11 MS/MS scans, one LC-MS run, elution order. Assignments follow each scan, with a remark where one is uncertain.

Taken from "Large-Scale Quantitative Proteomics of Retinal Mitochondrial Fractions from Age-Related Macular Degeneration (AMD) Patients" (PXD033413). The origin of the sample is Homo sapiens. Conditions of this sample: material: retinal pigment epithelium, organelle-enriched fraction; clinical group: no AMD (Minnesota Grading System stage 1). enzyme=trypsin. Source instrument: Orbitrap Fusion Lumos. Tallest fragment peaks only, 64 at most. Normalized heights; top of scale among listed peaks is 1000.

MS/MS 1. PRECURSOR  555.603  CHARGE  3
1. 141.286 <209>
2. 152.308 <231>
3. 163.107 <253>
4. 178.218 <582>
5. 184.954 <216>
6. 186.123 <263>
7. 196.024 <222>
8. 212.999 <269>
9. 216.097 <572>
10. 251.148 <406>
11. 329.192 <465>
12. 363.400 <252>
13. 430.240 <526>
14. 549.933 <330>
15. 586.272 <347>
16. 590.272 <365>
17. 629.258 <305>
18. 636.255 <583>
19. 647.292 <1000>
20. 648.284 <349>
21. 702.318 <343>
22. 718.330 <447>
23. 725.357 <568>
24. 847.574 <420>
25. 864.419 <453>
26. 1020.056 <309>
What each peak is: no assignments
ID: no confident match

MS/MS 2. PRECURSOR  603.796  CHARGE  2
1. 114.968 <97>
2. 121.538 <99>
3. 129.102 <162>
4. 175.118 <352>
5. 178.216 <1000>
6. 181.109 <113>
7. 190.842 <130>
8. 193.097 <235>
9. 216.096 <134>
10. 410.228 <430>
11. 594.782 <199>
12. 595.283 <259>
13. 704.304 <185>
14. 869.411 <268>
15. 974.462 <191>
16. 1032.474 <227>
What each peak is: no assignments
ID: none found

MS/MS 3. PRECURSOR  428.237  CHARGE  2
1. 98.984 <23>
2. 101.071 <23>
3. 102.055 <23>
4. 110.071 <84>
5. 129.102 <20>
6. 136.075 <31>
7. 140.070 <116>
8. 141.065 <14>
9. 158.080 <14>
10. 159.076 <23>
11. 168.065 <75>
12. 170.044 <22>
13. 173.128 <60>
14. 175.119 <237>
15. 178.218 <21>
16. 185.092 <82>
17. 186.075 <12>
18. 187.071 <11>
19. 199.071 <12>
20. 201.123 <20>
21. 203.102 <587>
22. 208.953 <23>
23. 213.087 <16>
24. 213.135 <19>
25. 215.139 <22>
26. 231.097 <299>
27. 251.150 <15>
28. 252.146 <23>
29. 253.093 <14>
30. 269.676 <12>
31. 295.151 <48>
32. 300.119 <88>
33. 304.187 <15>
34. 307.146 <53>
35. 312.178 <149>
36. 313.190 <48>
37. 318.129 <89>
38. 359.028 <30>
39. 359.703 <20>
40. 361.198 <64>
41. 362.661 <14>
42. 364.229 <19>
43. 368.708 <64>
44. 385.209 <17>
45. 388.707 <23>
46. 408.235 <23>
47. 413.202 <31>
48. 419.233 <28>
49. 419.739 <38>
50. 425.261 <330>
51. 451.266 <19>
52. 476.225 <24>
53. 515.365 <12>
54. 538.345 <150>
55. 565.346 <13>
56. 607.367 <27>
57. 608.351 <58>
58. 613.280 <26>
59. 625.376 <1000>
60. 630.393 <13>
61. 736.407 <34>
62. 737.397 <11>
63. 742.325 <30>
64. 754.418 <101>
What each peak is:
175.119,y1
312.178,y2
425.261,y3
538.345,y4
269.676,y4²⁺
625.376,y5
313.190,y5²⁺
754.418,y6
231.097,b2
318.129,b3
295.151,y2-NH3
408.235,y3-NH3
607.367,y5-H2O
608.351,y5-NH3
304.187,y5-H2O²⁺
736.407,y6-H2O
737.397,y6-NH3
368.708,y6-H2O²⁺
213.087,b2-H2O
300.119,b3-H2O
413.202,b4-H2O
203.102,a2
419.233,precursor-H2O²⁺
173.128,internal SI-CO
201.123,internal SI
251.150,internal IH
451.266,internal SIIH
102.055,imm. E
110.071,imm. H
ID: TESIIHR
Confidence in the match: firm, 99%

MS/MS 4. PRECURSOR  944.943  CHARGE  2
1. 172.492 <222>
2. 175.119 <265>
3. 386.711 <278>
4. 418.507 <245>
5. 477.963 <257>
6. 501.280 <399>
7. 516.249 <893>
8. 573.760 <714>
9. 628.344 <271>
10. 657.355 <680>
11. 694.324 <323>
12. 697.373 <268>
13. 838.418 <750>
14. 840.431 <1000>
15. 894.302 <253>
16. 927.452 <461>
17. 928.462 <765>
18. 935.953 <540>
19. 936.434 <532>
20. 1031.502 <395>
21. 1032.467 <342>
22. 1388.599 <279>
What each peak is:
175.119,y1
501.280,y5
1031.502,y10
516.249,y10²⁺
573.760,y11²⁺
628.344,b6
1388.599,b13
935.953,precursor-H2O²⁺
936.434,precursor-NH3²⁺
ID: VLQGMVDDGSDDRPAGTR
Confidence in the match: good, 90%

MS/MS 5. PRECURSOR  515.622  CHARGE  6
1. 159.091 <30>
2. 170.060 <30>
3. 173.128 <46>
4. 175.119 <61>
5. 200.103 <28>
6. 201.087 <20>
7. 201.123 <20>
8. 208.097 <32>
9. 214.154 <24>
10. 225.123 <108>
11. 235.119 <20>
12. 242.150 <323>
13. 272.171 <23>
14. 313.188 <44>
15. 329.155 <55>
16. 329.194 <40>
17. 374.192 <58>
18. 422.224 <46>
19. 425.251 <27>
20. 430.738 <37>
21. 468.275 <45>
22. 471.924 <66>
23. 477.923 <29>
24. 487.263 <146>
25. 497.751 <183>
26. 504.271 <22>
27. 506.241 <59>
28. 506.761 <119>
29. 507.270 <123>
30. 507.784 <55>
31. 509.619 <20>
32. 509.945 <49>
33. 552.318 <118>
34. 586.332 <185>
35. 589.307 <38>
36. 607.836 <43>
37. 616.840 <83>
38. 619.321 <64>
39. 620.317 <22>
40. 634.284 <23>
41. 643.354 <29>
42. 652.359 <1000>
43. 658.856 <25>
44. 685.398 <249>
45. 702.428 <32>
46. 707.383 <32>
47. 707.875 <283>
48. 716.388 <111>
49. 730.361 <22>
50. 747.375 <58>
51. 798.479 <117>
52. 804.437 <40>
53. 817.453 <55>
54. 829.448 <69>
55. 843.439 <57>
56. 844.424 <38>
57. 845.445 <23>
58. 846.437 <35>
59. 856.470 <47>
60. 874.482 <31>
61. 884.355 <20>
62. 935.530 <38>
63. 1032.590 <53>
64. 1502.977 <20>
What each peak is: no assignments
ID: no peptide assigned
Some peaks fit a peptide that may have been co-isolated: RGDFIPGLR (2+), giving y1 175.119, b3 329.155, b5 589.307, y6 702.428, y7 817.453, b8 856.470, y8 874.482

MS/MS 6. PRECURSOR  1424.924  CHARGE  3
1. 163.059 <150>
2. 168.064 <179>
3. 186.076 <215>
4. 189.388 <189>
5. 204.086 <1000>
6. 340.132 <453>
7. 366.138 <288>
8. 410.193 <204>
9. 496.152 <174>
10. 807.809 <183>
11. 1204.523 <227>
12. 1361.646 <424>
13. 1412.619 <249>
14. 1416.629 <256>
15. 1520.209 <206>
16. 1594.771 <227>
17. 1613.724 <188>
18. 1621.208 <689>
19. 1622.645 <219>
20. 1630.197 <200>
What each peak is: no assignments
ID: none found

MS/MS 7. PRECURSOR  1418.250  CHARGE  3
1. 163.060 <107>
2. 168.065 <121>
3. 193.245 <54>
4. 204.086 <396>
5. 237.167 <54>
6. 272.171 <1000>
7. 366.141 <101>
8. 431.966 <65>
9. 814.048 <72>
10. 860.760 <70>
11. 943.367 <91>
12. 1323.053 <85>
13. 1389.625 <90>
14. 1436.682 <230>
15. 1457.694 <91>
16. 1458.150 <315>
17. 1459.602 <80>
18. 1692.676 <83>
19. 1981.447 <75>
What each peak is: no assignments
ID: unknown

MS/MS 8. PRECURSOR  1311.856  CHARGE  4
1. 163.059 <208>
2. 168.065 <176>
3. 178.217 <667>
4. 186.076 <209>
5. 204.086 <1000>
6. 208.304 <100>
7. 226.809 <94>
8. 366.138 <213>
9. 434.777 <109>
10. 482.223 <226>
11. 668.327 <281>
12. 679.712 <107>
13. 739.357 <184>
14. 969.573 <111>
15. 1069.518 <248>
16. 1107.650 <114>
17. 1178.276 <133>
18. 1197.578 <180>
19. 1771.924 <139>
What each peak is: no assignments
ID: not identified

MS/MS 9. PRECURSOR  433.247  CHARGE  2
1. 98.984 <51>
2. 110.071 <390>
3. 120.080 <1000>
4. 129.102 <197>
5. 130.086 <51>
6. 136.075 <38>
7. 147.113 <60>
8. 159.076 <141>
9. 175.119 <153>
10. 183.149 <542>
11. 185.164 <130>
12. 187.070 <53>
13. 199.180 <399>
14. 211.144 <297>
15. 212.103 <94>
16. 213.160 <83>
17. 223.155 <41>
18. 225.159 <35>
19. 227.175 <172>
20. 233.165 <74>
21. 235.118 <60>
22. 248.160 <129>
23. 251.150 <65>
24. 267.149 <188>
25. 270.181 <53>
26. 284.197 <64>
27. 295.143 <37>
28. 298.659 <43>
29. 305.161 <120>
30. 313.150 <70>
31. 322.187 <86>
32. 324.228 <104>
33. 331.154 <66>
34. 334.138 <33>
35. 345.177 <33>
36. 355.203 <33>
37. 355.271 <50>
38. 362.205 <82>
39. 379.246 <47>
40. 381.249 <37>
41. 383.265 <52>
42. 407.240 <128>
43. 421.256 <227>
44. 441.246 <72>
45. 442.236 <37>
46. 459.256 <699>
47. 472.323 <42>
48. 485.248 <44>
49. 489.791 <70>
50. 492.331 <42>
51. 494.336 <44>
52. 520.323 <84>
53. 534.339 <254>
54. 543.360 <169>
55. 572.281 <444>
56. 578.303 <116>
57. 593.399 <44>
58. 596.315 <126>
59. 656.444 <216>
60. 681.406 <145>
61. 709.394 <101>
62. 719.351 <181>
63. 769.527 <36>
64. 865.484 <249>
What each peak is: no assignments
ID: no reliable match

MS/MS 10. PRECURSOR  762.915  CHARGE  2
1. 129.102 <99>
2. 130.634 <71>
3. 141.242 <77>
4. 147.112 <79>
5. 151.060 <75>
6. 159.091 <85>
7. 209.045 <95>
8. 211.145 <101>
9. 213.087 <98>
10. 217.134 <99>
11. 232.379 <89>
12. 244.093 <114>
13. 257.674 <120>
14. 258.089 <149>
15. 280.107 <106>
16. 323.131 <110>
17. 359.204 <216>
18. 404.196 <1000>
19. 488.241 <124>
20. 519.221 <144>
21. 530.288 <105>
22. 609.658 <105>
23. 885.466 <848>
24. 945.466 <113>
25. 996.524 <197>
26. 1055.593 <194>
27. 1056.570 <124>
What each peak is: no assignments
ID: no peptide assigned

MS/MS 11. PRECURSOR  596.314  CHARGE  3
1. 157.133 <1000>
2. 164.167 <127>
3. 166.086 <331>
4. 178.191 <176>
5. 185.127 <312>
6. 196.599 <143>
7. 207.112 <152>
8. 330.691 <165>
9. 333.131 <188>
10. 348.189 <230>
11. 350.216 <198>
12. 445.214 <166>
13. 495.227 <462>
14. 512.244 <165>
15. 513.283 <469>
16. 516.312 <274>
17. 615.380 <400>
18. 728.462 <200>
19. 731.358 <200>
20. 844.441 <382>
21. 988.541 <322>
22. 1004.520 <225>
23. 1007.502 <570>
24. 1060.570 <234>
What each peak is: no assignments
ID: no reliable match